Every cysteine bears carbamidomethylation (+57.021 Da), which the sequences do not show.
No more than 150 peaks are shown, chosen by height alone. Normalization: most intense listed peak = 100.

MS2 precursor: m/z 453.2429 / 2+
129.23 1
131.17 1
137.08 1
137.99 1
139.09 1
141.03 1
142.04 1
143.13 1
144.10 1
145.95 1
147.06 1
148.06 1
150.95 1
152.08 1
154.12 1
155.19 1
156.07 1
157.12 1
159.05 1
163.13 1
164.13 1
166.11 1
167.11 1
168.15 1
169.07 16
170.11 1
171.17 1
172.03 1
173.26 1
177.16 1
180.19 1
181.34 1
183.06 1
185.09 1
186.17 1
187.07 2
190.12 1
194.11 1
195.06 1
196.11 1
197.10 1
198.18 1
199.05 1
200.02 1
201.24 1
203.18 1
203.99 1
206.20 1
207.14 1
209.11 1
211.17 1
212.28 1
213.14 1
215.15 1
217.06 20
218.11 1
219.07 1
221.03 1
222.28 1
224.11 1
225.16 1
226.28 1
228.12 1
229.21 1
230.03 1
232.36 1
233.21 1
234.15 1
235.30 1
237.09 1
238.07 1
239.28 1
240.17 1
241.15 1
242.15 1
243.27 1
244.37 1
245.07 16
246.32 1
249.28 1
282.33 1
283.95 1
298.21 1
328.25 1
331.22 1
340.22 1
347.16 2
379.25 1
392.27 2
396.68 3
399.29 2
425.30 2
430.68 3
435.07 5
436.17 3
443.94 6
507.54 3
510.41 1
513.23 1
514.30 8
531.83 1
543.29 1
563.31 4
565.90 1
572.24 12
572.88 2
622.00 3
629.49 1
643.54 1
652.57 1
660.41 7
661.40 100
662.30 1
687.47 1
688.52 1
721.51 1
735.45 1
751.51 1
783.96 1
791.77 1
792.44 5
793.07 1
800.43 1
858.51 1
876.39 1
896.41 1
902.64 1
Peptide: LMFDTLR(+10)
Reliability: 0.99
Modified residues: a heavy SILAC label on R7; Chemical formula: C34[13C]6H66N6[15N]4O11S; Mass error: -0.4 ppm; Share of listed intensity explained: 61%; Organism: Staphylococcus aureus; Measured neutral mass: 904.471 Da; Residues whose order the peaks leave open: T5-R7
Explained peaks:
399.29: y3+
514.30: y4+
661.40: y5+
792.44: y6+
396.68: y6++
245.07: b2+
217.06: a2+
662.30: y5+ iso1

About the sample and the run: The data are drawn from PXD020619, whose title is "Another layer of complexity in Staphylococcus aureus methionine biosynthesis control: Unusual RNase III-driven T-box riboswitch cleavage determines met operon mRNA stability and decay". The sample was prepared from Staphylococcus aureus subsp. aureus str. Newman. Sample details: strain: Newman; material: cells; medium: chemically defined medium without methionine; treatment: methionine addition after methionine deprivation; dose: 10 mM methionine. Digest: trypsin. The fragment scans are low resolution (about ±0.5 m/z).